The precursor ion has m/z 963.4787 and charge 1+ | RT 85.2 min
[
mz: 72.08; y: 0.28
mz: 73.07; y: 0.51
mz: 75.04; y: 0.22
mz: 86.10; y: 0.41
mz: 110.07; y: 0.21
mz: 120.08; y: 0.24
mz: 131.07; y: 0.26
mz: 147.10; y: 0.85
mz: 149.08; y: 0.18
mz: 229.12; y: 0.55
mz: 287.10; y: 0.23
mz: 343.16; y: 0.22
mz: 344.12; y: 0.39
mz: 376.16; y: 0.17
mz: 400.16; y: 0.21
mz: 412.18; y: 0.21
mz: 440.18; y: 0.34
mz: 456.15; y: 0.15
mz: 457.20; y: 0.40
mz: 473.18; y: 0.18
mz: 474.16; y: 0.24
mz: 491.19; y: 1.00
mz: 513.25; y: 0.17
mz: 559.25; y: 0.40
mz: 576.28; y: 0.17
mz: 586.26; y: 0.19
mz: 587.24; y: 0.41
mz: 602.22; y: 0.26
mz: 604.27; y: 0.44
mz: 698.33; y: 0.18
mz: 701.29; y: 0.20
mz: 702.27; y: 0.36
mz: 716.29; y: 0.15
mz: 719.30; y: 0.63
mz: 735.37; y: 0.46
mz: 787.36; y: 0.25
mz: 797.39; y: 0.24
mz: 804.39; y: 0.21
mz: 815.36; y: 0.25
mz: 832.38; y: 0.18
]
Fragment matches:
- b3+ +NND, 344.12
- b4+ +I, 457.20
- b5+ +F, 604.27
- b6+ +D, 719.30
- b7+ +L, 832.38
- b4-NH3+, 440.18
- b5-H2O+, 586.26
- b5-NH3+, 587.24
- b6-H2O+, 701.29
- b6-NH3+, 702.27
- b7-NH3+, 815.36
- a5+, 576.28
- a7+, 804.39
- NDI internal, 343.16
- immonium L/I, 86.10
- immonium F, 120.08
Possible sequences:
* NNDIFDLL, probability 60%
* VEFGGNDLL, probability 30%
Measured neutral mass: 962.471 Da

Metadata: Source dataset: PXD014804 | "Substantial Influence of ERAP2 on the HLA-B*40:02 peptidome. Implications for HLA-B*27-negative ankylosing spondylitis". The sample was sourced from Homo sapiens. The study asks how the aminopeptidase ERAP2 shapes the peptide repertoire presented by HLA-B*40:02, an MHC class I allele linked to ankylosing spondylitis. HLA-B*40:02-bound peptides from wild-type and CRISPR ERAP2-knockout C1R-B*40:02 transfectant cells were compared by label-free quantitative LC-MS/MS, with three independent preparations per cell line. Experimental condition: strain: HMy2.C1R transfected with HLA-B*40:02; material: B lymphoblastoid cells; extract: HLA class I-bound peptides (W6/32 immunoaffinity, acid elution). The peptides were analyzed without enzymatic digestion. The instrument in this experiment was Q Exactive; ions were fragmented by HCD.